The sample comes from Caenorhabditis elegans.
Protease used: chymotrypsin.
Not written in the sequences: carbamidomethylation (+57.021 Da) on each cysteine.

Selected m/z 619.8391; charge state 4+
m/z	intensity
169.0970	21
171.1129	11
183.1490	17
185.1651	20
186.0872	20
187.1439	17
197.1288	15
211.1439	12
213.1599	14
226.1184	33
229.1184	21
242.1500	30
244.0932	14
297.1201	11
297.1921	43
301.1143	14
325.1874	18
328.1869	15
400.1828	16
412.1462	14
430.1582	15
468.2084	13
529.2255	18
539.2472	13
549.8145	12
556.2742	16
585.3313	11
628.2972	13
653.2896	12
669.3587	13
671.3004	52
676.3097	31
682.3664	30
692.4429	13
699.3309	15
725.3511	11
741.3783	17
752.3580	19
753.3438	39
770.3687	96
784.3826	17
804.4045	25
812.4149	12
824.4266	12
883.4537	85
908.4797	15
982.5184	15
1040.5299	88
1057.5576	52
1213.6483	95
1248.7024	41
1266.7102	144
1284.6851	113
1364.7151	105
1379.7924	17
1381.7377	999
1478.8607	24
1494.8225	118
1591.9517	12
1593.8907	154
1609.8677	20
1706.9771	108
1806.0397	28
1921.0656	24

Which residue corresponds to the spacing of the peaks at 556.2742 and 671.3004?
Delta = 115.0262; match: aspartate (D) (residue mass 115.0269).

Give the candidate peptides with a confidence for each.
AAVENADVIVIPAGVPRKPGMTRD (99%)

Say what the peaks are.
int(PA) 169.0970
int(AV) 171.1129
int(IP-CO) 183.1490
int(VI-CO) 185.1651
int(NA) 186.0872
int(VP) 197.1288
int(IP) 211.1439
int(VI) 213.1599
int(PAG) 226.1184
int(VE) 229.1184
b3 242.1500
int(EN) 244.0932
int(NAD) 301.1143
int(PAGV) 325.1874
int(DVI) 328.1869
int(NADV) 400.1828
int(ENAD) 430.1582
b5-NH3 468.2084
b6-NH3 539.2472
b6 556.2742
b7-H2O 653.2896
b7 671.3004
y6 676.3097
y13-H2O++ 682.3664
b8-H2O 752.3580
b8-NH3 753.3438
b8 770.3687
y7 804.4045
b9 883.4537
b10 982.5184
y9-NH3 1040.5299
y9 1057.5576
y11 1213.6483
y12 1284.6851
y13-NH3 1364.7151
y13 1381.7377
y14 1494.8225
y15 1593.8907
y16 1706.9771
y17 1806.0397
y18 1921.0656

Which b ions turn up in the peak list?
b3, b6, b7, b8, b9 and b10.

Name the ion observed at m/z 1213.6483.
Peak m/z 1213.6483 -> y11: the last 11 residues (GVPRKPGMTRD), charge 1+.